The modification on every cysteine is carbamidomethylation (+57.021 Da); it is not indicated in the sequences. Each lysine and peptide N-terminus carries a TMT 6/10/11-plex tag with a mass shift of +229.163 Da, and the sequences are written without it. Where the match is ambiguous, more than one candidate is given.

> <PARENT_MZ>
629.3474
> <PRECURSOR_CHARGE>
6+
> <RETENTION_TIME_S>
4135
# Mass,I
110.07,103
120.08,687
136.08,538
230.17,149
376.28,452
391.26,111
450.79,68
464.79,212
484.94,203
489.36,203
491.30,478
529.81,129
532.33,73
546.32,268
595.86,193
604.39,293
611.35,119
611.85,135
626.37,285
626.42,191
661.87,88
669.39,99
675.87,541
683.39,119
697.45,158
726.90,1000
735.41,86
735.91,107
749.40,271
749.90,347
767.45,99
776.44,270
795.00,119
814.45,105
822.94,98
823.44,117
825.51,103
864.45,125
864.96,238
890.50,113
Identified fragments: y(1) +K 376.28; y(2) +L 489.36; y(3) +H 626.42; y(4) +A 697.45; y(5) +Q 825.51; y(9)^2 626.37; y(10)^2 +N 683.39; b(3)^2 +KGH 391.26; b(4)^2 +F 464.79; b(5)^2 +Y 546.32; b(6)^2 +V 595.86; b(7)^2 +F 669.39; b(8)^2 +D 726.90; b(8)^3 484.94; b(9)^2 +V 776.44; b(11)^2 +LD 890.50; immonium H 110.07; immonium F 120.08; immonium Y 136.08; intact tag 230.17
Putative peptide: KGHFYVFDVLDQDGNIVNPSEIQAHLK, 0.99
PTMs: only the fixed ones
Elemental formula: C164[13C]12H271N40[15N]3O48
Calculated mass: 3770.0400 Da
Cleavages seen: 15 of 26
From protein: Carnitine O-palmitoyltransferase 2, mitochondrial (Cpt2, P52825)

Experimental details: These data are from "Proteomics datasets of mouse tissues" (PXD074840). Sample organism: Mus musculus. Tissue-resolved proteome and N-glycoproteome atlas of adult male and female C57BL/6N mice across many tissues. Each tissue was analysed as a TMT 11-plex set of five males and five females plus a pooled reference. Conditions of this sample: strain: C57BL/6N; sex: male and female mixed in TMT set. The proteins underwent trypsin digestion. Instrument = Orbitrap Exploris 240; fragmentation = HCD.